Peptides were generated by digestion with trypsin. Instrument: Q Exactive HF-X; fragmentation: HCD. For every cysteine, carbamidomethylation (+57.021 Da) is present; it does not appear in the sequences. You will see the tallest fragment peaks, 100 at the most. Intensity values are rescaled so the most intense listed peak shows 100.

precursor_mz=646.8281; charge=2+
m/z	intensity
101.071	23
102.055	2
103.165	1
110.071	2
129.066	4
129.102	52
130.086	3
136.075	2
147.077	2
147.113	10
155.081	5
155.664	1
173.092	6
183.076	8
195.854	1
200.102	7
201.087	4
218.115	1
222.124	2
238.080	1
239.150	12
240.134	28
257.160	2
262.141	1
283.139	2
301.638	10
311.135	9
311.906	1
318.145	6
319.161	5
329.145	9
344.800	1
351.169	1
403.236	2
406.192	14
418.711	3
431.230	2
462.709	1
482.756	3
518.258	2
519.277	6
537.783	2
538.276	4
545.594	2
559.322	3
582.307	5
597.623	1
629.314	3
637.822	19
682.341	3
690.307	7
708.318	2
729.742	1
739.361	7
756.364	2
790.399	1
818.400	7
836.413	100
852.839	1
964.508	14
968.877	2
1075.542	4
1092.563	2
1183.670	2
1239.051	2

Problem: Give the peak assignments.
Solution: y1 +K = 147.113, y2 +D = 262.141, y3 +G = 319.161, y4 +S = 406.192, y5 +L = 519.277, y6 +Y = 682.341, y7 +G = 739.361, y8 +P = 836.413, y8²⁺ = 418.711, y9 +K = 964.508, y9²⁺ = 482.756, y10 +Q = 1092.563, y11²⁺ +A = 582.307, b2 +EA = 201.087, b3 +Q = 329.145, y1-H2O = 129.102, y1-NH3 = 130.086, y8-H2O = 818.400, y10-NH3 = 1075.542, y10-H2O²⁺ = 537.783, y10-NH3²⁺ = 538.276, b2-H2O = 183.076, b3-H2O = 311.135, b7-H2O = 756.364, a1 = 102.055, a2 = 173.092, precursor-H2O²⁺ = 637.822, internal PG = 155.081, internal AQ = 200.102, internal QK = 257.160, internal PGY = 318.145, internal PGYL = 431.230, internal PGYLS = 518.258, Q immonium = 101.071, Y immonium = 136.075

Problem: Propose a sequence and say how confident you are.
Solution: EAQKPGYLSGDK 99%